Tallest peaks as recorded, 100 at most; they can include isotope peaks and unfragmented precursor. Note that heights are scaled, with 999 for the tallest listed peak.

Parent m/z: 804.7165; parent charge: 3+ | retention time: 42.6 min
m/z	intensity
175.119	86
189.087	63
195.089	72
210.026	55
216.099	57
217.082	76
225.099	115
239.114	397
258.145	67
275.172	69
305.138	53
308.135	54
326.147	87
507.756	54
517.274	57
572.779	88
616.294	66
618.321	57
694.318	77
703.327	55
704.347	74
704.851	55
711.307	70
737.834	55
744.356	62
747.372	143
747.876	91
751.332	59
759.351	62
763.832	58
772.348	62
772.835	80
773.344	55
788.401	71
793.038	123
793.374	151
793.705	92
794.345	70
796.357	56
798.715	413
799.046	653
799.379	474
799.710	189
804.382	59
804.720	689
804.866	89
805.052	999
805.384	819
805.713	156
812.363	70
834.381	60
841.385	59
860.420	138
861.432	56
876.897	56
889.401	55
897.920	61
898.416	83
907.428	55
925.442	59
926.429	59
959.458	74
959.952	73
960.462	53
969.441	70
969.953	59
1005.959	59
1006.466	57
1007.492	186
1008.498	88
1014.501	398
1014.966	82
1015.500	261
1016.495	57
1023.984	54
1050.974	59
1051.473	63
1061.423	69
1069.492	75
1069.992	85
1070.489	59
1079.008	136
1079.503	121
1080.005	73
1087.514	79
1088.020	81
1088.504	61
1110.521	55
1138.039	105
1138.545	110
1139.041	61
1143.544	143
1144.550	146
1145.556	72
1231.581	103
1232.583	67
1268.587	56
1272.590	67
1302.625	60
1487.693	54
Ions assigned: 189.087 = internal-SE-CO, 216.099 = internal-QS, 217.082 = internal-SE, 225.099 = internal-SH, 239.114 = b_2, 258.145 = y_2-NH3, 275.172 = y_2, 517.274 = y_4, 572.779 = y_9++, 616.294 = y_10++, 618.321 = y_5, 694.318 = b_13-H2O++, 703.327 = b_13++, 711.307 = b_6, 744.356 = y_13++, 794.345 = b_7-H2O, 798.715 = p-H2O+++, 799.046 = p-H2O+++ iso1, 799.379 = p-H2O+++ iso2, 799.710 = p-H2O+++ iso3, 804.720 = p+++, 805.052 = p+++ iso1, 805.384 = p+++ iso2, 805.713 = p+++ iso3, 812.363 = b_7, 860.420 = y_7, 889.401 = b_16-NH3++, 897.920 = b_16++, 898.416 = b_16++ iso1, 907.428 = b_8-H2O, 925.442 = b_8, 959.458 = y_17++, 959.952 = y_17++ iso1, 960.462 = y_17++ iso2, 1007.492 = y_8, 1008.498 = y_8 iso1, 1014.966 = y_18-NH3++, 1069.492 = b_19++, 1069.992 = b_19++ iso1, 1070.489 = b_19++ iso2, 1079.008 = y_19-NH3++, 1079.503 = y_19-NH3++ iso1, 1080.005 = y_19-NH3++ iso2, 1087.514 = y_19++, 1088.020 = y_19++ iso1, 1110.521 = b_10, 1138.039 = y_20++, 1138.545 = y_20++ iso1, 1139.041 = y_20++ iso2, 1144.550 = y_9, 1145.556 = y_9 iso1, 1231.581 = y_10, 1232.583 = y_10 iso1, 1268.587 = b_12, 1302.625 = y_11, 1487.693 = y_13
Best match: HTQQSETLGQASHFNQTNQQK, confident
Chemical formula: C99H154N34O37
Monoisotopic mass: 2411.1214 Da
Bond coverage: 14 of 20

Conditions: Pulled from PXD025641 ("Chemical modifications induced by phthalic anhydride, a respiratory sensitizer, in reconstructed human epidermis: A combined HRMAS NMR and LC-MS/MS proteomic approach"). The analysed material came from Homo sapiens. Sample details: material: reconstructed human epidermis. Proteolysis was carried out with trypsin. The peptides were measured on Q Exactive HF.